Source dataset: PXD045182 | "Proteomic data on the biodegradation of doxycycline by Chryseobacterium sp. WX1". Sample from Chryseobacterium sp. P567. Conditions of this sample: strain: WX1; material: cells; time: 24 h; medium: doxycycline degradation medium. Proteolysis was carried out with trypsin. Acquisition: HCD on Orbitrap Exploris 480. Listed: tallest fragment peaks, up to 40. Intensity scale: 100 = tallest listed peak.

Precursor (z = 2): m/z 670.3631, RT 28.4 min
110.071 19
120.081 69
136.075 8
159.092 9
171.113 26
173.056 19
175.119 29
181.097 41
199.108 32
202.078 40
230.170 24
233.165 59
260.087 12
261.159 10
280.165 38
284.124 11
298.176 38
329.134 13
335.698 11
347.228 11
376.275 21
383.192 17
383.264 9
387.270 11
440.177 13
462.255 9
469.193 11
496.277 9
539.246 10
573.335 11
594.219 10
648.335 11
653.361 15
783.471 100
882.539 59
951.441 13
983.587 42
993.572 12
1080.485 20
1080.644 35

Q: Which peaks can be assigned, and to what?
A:
y1 +R 175.119
y3 +VI 387.270
y5 +GE 573.335
y6++ +P 335.698
y7 +L 783.471
y8 +V 882.539
y9 +T 983.587
y10 +P 1080.644
b2 +DG 173.056
b3 +S 260.087
y6-NH3 653.361
b5-H2O 440.177
b6-H2O 539.246
internal PTV-H2O 280.165
internal PGE 284.124
internal PTV 298.176
internal PGEV 383.192
internal PGEVI 496.277

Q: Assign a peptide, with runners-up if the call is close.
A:
1) DGSPTVLPGEVIR (near certain, 99%)

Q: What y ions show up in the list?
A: y1, y3, y5, y6, y7, y8, y9 and y10.